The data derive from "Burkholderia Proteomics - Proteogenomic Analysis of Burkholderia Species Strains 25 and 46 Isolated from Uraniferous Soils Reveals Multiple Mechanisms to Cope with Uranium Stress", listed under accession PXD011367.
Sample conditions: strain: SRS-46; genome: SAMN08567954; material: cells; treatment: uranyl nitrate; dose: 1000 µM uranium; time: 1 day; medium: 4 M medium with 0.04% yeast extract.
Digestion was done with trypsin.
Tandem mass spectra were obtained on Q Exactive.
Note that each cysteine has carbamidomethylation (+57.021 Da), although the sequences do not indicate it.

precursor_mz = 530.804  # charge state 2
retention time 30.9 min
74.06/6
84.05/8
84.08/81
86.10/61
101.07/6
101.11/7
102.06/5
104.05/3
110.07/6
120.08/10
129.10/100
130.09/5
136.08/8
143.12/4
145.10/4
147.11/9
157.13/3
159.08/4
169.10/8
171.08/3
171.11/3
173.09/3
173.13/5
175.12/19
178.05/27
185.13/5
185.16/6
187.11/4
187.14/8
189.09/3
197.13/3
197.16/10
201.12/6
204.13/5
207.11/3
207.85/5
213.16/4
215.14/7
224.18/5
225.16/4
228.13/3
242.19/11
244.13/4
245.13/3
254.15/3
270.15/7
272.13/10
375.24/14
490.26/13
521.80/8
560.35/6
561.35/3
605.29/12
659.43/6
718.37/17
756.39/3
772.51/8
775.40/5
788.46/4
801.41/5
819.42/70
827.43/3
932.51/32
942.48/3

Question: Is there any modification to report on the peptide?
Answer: No modification to report.

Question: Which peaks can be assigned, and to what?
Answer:
* 175.12 = y1
* 375.24 = y3
* 490.26 = y4
* 605.29 = y5
* 718.37 = y6
* 819.42 = y7
* 932.51 = y8
* 242.19 = b2
* 245.13 = y2-NH3
* 801.41 = y7-H2O
* 224.18 = b2-H2O
* 225.16 = b2-NH3
* 101.11 = a1
* 521.80 = p-H2O++
* 74.06 = imm. T
* 84.08 = imm. K-NH3
* 86.10 = imm. L/I

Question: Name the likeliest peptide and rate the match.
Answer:
1) KLTLDDLSR (prob. 0.99)